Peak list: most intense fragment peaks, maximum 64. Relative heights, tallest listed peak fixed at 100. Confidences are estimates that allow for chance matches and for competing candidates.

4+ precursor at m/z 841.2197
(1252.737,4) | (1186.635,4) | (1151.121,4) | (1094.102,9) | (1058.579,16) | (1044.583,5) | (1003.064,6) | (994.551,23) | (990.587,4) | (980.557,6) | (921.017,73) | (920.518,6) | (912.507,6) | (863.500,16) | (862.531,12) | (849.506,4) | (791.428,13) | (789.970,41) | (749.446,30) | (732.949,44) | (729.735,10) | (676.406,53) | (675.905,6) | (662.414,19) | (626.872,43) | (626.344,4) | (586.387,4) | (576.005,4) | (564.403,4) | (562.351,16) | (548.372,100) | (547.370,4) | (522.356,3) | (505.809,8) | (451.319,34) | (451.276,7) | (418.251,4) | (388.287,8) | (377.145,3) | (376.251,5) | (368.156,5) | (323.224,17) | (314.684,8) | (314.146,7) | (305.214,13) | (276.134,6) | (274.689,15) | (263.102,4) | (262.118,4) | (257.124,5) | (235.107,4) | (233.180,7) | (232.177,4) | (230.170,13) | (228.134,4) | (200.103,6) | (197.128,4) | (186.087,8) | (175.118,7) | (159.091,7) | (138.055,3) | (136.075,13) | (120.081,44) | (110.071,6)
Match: [TMTpro]-GESK[TMTpro]LEVLNFDFQANAQLSNPK[TMTpro]
How sure: 0.99
PTMs: a TMTpro tag on the N-terminus, a TMTpro tag on K4 and a TMTpro tag on K22
Molecular formula: C132[13C]21H244N32[15N]6O45
Monoisotopic mass: 3360.8499 Da
Bonds covered: 18 of 21
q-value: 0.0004
From protein: Apolipoprotein B-100 (APOB, P04114)
Location: 2797-2818
Taxon: Homo sapiens
Marked peaks:
548.372: y(2)
921.017: b(11)^2
676.406: b(7)^2
732.949: b(8)^2
120.081: F immonium
626.872: b(6)^2
789.970: b(9)^2
451.319: y(1)
749.446: y(4)
994.551: b(12)^2
662.414: y(3)
562.351: b(5)^2
1058.579: b(13)^2
863.500: b(10)^2
274.689: y(2)^2
305.214: cleaved tag
862.531: y(5)
1094.102: b(14)^2
186.087: internal-AN
505.809: b(4)^2
314.146: internal-QAN
276.134: internal-FQ
200.103: internal-QA
912.507: b(11)-NH3^2
257.124: internal-ANA
235.107: internal-FD-CO
1151.121: b(15)^2
1186.635: b(16)^2
263.102: internal-FD
228.134: internal-LN
990.587: y(6)
262.118: internal-NF
1252.737: b(6)
377.145: internal-NFD

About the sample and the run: The sample comes from Homo sapiens. Proteins were proteolysed with trypsin. The peptide ions were fragmented by HCD; the mass spectrometer was Orbitrap Exploris 480.